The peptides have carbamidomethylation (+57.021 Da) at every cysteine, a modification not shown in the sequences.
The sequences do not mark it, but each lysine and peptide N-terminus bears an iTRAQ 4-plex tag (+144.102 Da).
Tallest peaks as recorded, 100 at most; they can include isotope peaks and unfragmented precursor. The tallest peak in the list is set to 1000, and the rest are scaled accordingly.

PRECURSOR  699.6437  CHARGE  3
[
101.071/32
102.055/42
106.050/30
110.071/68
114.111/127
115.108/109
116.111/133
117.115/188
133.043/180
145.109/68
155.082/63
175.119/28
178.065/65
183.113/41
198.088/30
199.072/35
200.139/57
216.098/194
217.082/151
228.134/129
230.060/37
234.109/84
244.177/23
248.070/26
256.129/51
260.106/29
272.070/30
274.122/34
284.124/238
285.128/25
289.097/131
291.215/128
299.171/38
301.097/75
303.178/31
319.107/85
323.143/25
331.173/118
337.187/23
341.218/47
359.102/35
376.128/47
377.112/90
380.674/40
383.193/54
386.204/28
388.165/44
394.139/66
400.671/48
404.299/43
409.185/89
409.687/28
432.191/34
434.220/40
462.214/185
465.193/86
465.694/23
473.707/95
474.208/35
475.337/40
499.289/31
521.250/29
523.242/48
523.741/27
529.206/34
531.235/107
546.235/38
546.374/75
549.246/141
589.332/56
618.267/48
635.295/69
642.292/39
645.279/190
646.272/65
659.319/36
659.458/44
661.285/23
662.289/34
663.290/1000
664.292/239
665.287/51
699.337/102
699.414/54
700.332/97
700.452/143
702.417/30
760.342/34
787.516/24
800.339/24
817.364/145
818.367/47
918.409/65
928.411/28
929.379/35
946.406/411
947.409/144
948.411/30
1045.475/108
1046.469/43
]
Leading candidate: GEMSNPGEVCSALNLCQS
Probability correct: 99%
Could also be: none close
Theoretical neutral mass: 2095.9095 Da
Intensity explained: 73%
Bond coverage: 11 of 17
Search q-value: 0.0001
From protein: Prosaposin (Psap, Q61207)
Residues: 123-140
Measured neutral mass: 2095.909 Da
Specificity: one end was not made by the enzyme
Stretches of unproven order: G1-E2, C10-L15
Marked peaks:
663.29	b5
946.41	b8
664.29	b5 13C
284.12	internal PGE
216.10	y2-H2O
645.28	b5-H2O
117.12	tag reporter
462.21	b3
133.04	imm C(cam)
217.08	y2-NH3
817.36	b7
947.41	b8 13C
549.25	b4
116.11	tag reporter
289.10	internal CQ
228.13	internal LN
114.11	tag reporter
331.17	b2
115.11	tag reporter
1045.48	b9
531.24	b4-H2O
377.11	y3-NH3
319.11	internal CSA
234.11	y2
301.10	internal CSA-H2O
635.30	a5
145.11	tag ion
394.14	y3
918.41	a8
155.08	internal PG
200.14	internal LN-CO
383.19	internal PGEV
341.22	internal LNL
376.13	y3-H2O
818.37	b7 13C
388.17	internal NLC
1046.47	b9 13C
102.06	imm E
434.22	a3
299.17	internal ALN
230.06	internal CS-H2O
929.38	b8-NH3
760.34	b6
432.19	internal CSAL
274.12	internal LC
101.07	imm Q
303.18	a2
106.05	y1
948.41	b8 13C2
521.25	a4
260.11	internal VC
386.20	internal SALN
248.07	internal CS
285.13	internal PGE 13C
800.34	b7-NH3

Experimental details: The sample was obtained from Mus musculus. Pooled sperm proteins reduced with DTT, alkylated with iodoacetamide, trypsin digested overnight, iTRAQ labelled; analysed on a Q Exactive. The sample: material: sperm; itraq mix: Cmtm4 knockout and wild type. Digested with trypsin. The mass spectrometer was Q Exactive.